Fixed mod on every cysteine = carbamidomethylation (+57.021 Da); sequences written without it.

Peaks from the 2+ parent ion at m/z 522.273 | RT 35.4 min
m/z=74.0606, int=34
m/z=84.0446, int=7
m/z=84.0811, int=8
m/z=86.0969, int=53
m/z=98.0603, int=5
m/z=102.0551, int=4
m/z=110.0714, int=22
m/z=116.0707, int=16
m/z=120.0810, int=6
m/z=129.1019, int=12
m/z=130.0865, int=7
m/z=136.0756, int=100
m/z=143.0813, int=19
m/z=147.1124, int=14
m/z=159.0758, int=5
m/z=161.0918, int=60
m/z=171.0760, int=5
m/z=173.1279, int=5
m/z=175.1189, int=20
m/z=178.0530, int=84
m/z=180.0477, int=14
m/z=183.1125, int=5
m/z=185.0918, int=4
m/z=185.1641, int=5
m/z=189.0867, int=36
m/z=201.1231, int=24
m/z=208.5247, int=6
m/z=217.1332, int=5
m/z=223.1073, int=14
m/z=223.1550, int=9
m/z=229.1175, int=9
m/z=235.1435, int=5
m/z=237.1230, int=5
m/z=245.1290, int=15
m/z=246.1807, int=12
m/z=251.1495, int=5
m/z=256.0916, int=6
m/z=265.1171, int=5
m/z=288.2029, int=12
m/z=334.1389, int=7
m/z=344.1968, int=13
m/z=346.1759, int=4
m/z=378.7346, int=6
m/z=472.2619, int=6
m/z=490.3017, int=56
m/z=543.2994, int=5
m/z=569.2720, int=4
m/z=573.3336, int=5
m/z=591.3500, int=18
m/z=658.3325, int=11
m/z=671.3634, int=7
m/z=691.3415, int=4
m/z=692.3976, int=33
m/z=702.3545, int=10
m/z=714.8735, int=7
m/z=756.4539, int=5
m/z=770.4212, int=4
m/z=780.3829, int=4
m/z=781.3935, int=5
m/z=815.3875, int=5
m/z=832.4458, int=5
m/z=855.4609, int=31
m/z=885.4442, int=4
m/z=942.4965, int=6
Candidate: TSYTTPFVK, 99%
Mods: none
Calculated monoisotopic mass: 1042.5335 Da
Share of listed intensity explained: 52%
Cleavages seen: 7 of 8
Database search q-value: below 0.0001
Protein match: Phosphoserine aminotransferase (serC, A0A9R0P6B8)
Residues: 292-300
Neutral mass: 1042.531 Da
Order taken from the database: P6-F7
Assigned peaks:
m/z=74.0606, int=34, label=a1
m/z=84.0446, int=7, label=?
m/z=84.0811, int=8, label=imm. K-NH3
m/z=86.0969, int=53, label=?
m/z=98.0603, int=5, label=?
m/z=102.0551, int=4, label=?
m/z=110.0714, int=22, label=?
m/z=116.0707, int=16, label=?
m/z=120.0810, int=6, label=imm. F
m/z=129.1019, int=12, label=y1-H2O
m/z=130.0865, int=7, label=y1-NH3
m/z=136.0756, int=100, label=imm. Y
m/z=143.0813, int=19, label=?
m/z=147.1124, int=14, label=y1
m/z=159.0758, int=5, label=?
m/z=161.0918, int=60, label=a2
m/z=171.0760, int=5, label=b2-H2O
m/z=173.1279, int=5, label=?
m/z=175.1189, int=20, label=?
m/z=178.0530, int=84, label=?
m/z=180.0477, int=14, label=?
m/z=183.1125, int=5, label=?
m/z=185.0918, int=4, label=?
m/z=185.1641, int=5, label=?
m/z=189.0867, int=36, label=b2
m/z=201.1231, int=24, label=?
m/z=208.5247, int=6, label=?
m/z=217.1332, int=5, label=int. PF-CO
m/z=223.1073, int=14, label=?
m/z=223.1550, int=9, label=?
m/z=229.1175, int=9, label=?
m/z=235.1435, int=5, label=?
m/z=237.1230, int=5, label=int. YT-CO
m/z=245.1290, int=15, label=int. PF
m/z=246.1807, int=12, label=y2
m/z=251.1495, int=5, label=?
m/z=256.0916, int=6, label=?
m/z=265.1171, int=5, label=int. YT
m/z=288.2029, int=12, label=?
m/z=334.1389, int=7, label=b3-H2O
m/z=344.1968, int=13, label=int. PFV
m/z=346.1759, int=4, label=int. TPF
m/z=378.7346, int=6, label=?
m/z=472.2619, int=6, label=?
m/z=490.3017, int=56, label=y4
m/z=543.2994, int=5, label=?
m/z=569.2720, int=4, label=?
m/z=573.3336, int=5, label=y5-H2O
m/z=591.3500, int=18, label=y5
m/z=658.3325, int=11, label=?
m/z=671.3634, int=7, label=?
m/z=691.3415, int=4, label=?
m/z=692.3976, int=33, label=y6
m/z=702.3545, int=10, label=?
m/z=714.8735, int=7, label=?
m/z=756.4539, int=5, label=?
m/z=770.4212, int=4, label=?
m/z=780.3829, int=4, label=?
m/z=781.3935, int=5, label=?
m/z=815.3875, int=5, label=?
m/z=832.4458, int=5, label=?
m/z=855.4609, int=31, label=y7
m/z=885.4442, int=4, label=?
m/z=942.4965, int=6, label=y8

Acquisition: The biological material was derived from Amycolatopsis mediterranei S699. The sample: material: cells. Cleaved with trypsin. Instrument for these spectra: Q Exactive.